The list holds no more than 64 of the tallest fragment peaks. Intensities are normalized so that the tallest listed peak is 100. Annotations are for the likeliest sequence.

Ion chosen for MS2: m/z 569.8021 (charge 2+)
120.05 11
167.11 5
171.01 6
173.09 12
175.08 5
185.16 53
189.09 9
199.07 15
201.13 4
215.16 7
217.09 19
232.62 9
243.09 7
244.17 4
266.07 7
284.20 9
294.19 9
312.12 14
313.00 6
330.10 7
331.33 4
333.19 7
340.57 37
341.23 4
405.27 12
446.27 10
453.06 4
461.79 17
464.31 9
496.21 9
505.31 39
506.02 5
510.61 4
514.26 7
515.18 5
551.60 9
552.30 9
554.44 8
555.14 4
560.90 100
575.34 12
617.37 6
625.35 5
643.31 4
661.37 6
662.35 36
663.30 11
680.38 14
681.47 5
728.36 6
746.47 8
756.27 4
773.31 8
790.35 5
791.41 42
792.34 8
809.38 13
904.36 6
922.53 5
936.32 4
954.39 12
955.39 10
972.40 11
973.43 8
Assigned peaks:
167.11 y1-H2O
185.16 y1
189.09 a2
199.07 b2-H2O
217.09 b2
312.12 b3-H2O
330.10 b3
333.19 y2-H2O
340.57 y5++
405.27 y6++
446.27 y3-H2O
461.79 y7++
464.31 y3
505.31 y8++
560.90 precursor-H2O++
575.34 y4-H2O
680.38 y5
681.47 y5 isotope
809.38 y6
922.53 y7
954.39 b8
Rank 1: ESIESEIR(+10)R(+10)
ID confidence: 99%
Alternative assignments: none found
Chemical formula: C33[13C]12H79N7[15N]8O18 | Calculated mass: 1137.5893 Da | Precursor mass error: +0.3 ppm | Matched intensity: 54% | Backbone bonds with an ion: 6 of 8 | Organism: Homo sapiens

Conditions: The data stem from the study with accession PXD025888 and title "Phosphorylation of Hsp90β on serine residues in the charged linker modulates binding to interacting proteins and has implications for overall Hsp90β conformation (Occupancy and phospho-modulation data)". Species sampled: Homo sapiens. What were the spectra measured on? Orbitrap Fusion. Fragment masses are of low resolution, good to about 0.5 m/z.